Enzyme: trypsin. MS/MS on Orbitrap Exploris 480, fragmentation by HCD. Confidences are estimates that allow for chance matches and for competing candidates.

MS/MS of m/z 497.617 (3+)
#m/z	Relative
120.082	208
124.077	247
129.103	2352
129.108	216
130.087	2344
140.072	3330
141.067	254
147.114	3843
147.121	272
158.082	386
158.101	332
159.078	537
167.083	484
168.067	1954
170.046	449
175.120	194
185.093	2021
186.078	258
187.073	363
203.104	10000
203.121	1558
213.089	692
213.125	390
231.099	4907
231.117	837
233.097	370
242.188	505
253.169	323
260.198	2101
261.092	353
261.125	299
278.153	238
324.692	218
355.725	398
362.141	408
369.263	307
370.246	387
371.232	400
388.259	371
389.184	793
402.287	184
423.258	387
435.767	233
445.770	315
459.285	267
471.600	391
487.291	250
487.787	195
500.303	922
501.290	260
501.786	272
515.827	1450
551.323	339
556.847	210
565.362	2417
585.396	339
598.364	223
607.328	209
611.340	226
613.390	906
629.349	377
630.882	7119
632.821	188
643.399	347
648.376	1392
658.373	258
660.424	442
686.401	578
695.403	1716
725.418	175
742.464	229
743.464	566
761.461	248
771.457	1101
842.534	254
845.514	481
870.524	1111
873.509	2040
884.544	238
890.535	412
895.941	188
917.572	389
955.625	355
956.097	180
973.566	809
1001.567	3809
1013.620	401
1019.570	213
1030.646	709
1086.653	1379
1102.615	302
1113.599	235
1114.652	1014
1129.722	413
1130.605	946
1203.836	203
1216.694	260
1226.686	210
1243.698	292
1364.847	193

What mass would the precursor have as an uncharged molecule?
The value is 1489.829 Da, the product of (m/z − 1.00728) and 3.

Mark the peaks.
{"y1": 147.114, "y2": 260.198, "y3": 388.259, "y4": 551.323, "y5": 648.376, "y5^2": 324.692, "y6": 761.461, "y7^2": 459.285, "y8": 1030.646, "y8^2": 515.827, "y9": 1129.722, "y9^2": 565.362, "y10^2": 630.882, "y11^2": 695.403, "b2": 231.099, "b3": 362.141, "y1-H2O": 129.103, "y1-NH3": 130.087, "y2-H2O": 242.188, "y3-H2O": 370.246, "y3-NH3": 371.232, "y8-NH3": 1013.620, "y9-NH3^2": 556.847, "y11-H2O^2": 686.401, "b2-H2O": 213.089, "b10-H2O^2": 607.328, "a2": 203.104, "MV-CO internal": 203.121, "MV internal": 231.117, "EM-CO internal": 233.097, "EM internal": 261.092, "PY internal": 261.125, "VLR internal": 369.263, "PYQ internal": 389.184, "MVLR internal": 500.303}

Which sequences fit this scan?
TEMVLRLPYQIK (very high)

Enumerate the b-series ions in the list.
b2 and b3.